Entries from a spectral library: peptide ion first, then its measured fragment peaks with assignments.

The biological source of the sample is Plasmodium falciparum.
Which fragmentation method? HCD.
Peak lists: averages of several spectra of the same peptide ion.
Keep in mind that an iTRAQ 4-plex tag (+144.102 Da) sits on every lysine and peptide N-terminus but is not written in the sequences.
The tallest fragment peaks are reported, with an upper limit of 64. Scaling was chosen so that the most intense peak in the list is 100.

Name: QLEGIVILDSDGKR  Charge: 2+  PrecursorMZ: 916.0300
110.071 [13], 129.102 [5], 136.076 [7], 145.108 [32] cleaved tag, 145.114 [10], 173.520 [10], 175.107 [9], 175.119 [25] y1,
183.150 [4], 186.124 [2], 215.139 [4], 228.134 [5], 228.184 [4], 245.172 [14] a1, 258.195 [5], 272.161 [7],
273.168 [66] b1, 286.140 [3], 291.215 [25], 301.199 [4], 348.236 [4], 358.258 [5] a2, 386.253 [24] b2, 388.269 [4],
404.300 [7], 444.306 [5], 447.314 [3] y2, 469.299 [4], 487.304 [11] a3, 504.338 [100] y3, 515.295 [41] b3, 555.292 [4] b4-NH3,
572.317 [63] b4, 584.324 [4], 612.386 [9], 619.364 [4] y4, 646.370 [4], 657.407 [21] a5, 667.385 [3] b5-H2O, 685.402 [62] b5,
688.391 [6] y5-H2O, 699.414 [11], 705.406 [4], 706.397 [62] y5, 767.452 [4], 784.471 [41] b6, 821.425 [17] y6, 867.010 [10],
897.557 [18] b7, 907.025 [20] p-H2O++, 907.523 [45] p-NH3++, 934.510 [31] y7, 1030.579 [4], 1047.593 [35] y8, 1125.669 [9] b9, 1146.663 [44] y9,
1259.742 [7] y10, 1316.766 [29] y11, 1327.722 [6] b11, 1445.805 [13] y12, 1558.896 [12] y13, 1686.955 [5]
P(correct): 99%

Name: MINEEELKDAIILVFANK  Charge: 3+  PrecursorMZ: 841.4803
110.071 [11], 129.102 [15], 136.076 [16], 145.108 [38] cleaved tag, 175.119 [5], 183.149 [29], 199.180 [5] int. II-CO, 211.144 [18],
212.103 [7], 226.118 [7], 227.175 [5] int. II, 228.134 [16] int. IN, 228.182 [11], 251.150 [10], 276.150 [16] b1, 285.134 [7],
291.215 [68] y1, 294.155 [17], 301.200 [6], 378.247 [6], 388.231 [20] y2-NH3, 398.218 [9], 402.246 [9], 404.299 [12],
405.258 [50] y2, 414.192 [9], 459.268 [5] y3-NH3, 476.295 [61] y3, 503.278 [14] b3, 572.354 [7] int. LKDA, 573.335 [10], 589.297 [8],
606.337 [6] y4-NH3, 623.364 [100] y4, 632.319 [20] b4, 638.346 [25] b8++, 644.373 [10] int. EELK, 685.435 [6], 687.351 [7] b9-NH3++, 694.856 [7],
695.359 [11], 695.860 [87] b9++, 722.432 [50] y5, 730.377 [9], 730.878 [13], 731.378 [96] b10++, 761.360 [11] b5, 773.923 [15],
779.408 [5] b11-NH3++, 787.422 [14], 787.921 [74] b11++, 817.018 [6] y12++, 830.457 [6], 835.518 [36] y6, 835.805 [11] p-NH3+++, 844.463 [46] b12++,
848.462 [19], 849.460 [21], 890.404 [12] b6, 901.006 [22] b13++, 946.057 [6] y14++, 948.599 [26] y7, 951.043 [6], 1003.491 [6] b7
P(correct): 99%

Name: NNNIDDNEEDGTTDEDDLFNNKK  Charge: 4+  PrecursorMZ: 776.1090
102.054 [28] imm(E), 110.071 [24], 129.102 [14], 136.075 [51], 145.108 [25] cleaved tag, 173.518 [26], 175.107 [20], 184.072 [14],
185.056 [18], 185.091 [13], 186.087 [11], 199.072 [13] int. TD-H2O, 212.067 [17], 216.098 [21] int. NE-CO, 217.082 [18] int. TD, 226.083 [27] int. NE-H2O,
226.118 [15], 227.067 [15] int. ED-H2O, 228.183 [15], 229.094 [17] int. NN, 230.078 [22] int. DN, 231.062 [13] int. DD, 241.082 [14], 244.094 [46] int. NE,
245.077 [13] int. ED, 259.153 [17] b1, 291.216 [56] y1, 342.094 [11], 357.140 [12], 373.197 [19] b2, 396.254 [12] y4++, 405.257 [12],
459.244 [13] a3, 469.788 [18] y5++, 487.240 [100] b3, 526.330 [38] y6++, 537.235 [24], 563.414 [14] y2, 572.329 [22] a4, 583.844 [29] y7++,
600.324 [81] b4, 641.358 [19] y8++, 677.457 [15] y3, 696.873 [16] y9-H2O++, 697.368 [18] y9-NH3++, 705.880 [40] y9++, 715.354 [49] b5, 727.865 [16],
728.369 [34], 763.395 [41] y10++, 791.501 [24] y4, 813.917 [55] y11++, 816.413 [20], 830.378 [45] b6, 864.440 [19] y12++, 883.946 [14] y13-H2O++,
892.951 [32] y13++, 938.571 [20] y5, 941.460 [14] y14-H2O++, 944.423 [31] b7, 950.466 [34] y14++, 1005.982 [13] y15-H2O++, 1014.988 [12] y15++, 1073.463 [15] b8
P(correct): 99%